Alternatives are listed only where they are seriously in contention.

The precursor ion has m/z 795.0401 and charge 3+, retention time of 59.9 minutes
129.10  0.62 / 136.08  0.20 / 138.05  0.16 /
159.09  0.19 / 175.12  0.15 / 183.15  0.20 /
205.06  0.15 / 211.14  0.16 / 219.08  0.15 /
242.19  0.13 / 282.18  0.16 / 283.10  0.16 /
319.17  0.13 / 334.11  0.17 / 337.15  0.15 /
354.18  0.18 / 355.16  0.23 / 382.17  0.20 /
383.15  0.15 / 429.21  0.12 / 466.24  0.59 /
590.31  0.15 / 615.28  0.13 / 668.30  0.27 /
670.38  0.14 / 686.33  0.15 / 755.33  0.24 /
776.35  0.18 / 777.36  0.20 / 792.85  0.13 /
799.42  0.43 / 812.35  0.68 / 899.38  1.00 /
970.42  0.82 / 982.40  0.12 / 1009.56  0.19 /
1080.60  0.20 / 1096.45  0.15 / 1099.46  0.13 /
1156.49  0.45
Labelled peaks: none made
Top candidate: unknown

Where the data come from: Sample origin: Drosophila melanogaster. The proteins were cleaved with trypsin. The measurements used Q Exactive as the mass spectrometer and HCD for fragmentation.